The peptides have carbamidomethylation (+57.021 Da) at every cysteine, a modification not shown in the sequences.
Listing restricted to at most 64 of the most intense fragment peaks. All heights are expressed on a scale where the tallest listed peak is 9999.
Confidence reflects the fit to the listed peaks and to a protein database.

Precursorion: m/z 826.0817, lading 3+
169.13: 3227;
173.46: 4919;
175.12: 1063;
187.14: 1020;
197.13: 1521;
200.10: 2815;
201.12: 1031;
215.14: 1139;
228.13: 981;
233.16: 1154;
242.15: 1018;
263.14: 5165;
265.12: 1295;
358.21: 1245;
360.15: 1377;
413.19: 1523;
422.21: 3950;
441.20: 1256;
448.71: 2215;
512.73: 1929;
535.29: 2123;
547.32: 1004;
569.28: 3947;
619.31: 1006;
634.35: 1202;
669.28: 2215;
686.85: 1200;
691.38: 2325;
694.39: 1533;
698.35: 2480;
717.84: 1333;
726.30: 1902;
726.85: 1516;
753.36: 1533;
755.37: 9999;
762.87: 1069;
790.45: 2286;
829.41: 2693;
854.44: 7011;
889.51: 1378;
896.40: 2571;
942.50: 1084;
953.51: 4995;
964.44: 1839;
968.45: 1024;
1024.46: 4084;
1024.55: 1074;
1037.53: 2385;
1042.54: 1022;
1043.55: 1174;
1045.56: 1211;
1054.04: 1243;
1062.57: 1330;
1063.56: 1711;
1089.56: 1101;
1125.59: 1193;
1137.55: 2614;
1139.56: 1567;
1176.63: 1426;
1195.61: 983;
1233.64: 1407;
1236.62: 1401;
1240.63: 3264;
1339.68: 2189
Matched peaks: internal AQ = 200.10, internal GVA = 228.13, internal QL = 242.15, y3-CH4SO+ = 358.21, b8++ = 413.19, y3+ = 422.21, b9++ = 448.71, b10++ = 512.73, y4+ = 535.29, b11++ = 569.28, y5-CH4SO+ = 634.35, b6+ = 669.28, y6-CH4SO+ = 691.38, y5+ = 698.35, b14-H2O++ = 717.84, b7+ = 726.30, b14++ = 726.85, b15-H2O++ = 753.36, y6+ = 755.37, y7-CH4SO+ = 790.45, y7+ = 854.44, y8-CH4SO+ = 889.51, b9+ = 896.40, y8+ = 953.51, b10+ = 1024.46, y9+ = 1024.55, y20-H2O++ = 1045.56, y10+ = 1125.59, b11+ = 1137.55, y11-CH4SO+ = 1176.63, b12+ = 1236.62, y11+ = 1240.63, y12+ = 1339.68
Rank 1: AHCSNVGVAQLVDTAVVGYLM[Oxidation]QK
Certainty: 99%
Modifications: oxidation on M21
Theoretical neutral mass: 2475.2250 Da
Precursor mass error: -0.7 ppm
Bonds covered: 15 of 22
Order taken from the database: A1-V6, M21-K23

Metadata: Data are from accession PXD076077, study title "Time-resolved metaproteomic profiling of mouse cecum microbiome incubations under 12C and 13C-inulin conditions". Protein cleavage by trypsin. MS2 spectra: HCD, acquired on Orbitrap Fusion.